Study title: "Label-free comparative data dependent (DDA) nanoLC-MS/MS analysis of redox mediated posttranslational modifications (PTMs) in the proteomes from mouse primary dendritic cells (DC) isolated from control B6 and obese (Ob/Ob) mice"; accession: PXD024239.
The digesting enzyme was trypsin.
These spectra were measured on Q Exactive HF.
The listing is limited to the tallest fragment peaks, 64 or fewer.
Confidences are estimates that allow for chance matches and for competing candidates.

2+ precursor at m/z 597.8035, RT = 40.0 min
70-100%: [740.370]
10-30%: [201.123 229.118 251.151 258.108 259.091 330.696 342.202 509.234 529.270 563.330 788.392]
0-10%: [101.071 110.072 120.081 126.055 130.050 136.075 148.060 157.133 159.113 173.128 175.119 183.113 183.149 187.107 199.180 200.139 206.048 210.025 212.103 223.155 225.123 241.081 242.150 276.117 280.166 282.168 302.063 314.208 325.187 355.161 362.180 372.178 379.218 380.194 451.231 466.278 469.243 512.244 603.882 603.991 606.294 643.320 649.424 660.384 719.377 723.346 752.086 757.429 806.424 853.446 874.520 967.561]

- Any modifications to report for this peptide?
  No reportable modification.

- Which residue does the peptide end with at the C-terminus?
  E, glutamate.

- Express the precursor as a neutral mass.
  Multiplying (m/z − 1.00728) by 2 gives a neutral mass of 1193.592 Da.

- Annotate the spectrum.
  y1	148.060
y2	276.117
b2	251.151
b3	380.194
b4	509.234
b5	606.294
b6	719.377
y1-18	130.050
y2-18	258.108
y2-17	259.091
y3-17	372.178
b3-18	362.180
b7-18	788.392
a2	223.155
LSL internal	314.208
Imm-Q	101.071
Imm-H	110.072

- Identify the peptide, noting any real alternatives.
  - HLEEPLSLQE (prob. 0.99)

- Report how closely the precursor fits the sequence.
  Calculated m/z: 597.8037; error: -0.3 ppm.

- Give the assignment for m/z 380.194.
  m/z 380.194, ion b3, the first 3 residues (HLE), charge 1+.

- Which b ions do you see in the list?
  b2, b3, b4, b5 and b6.

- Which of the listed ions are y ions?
  y1 and y2.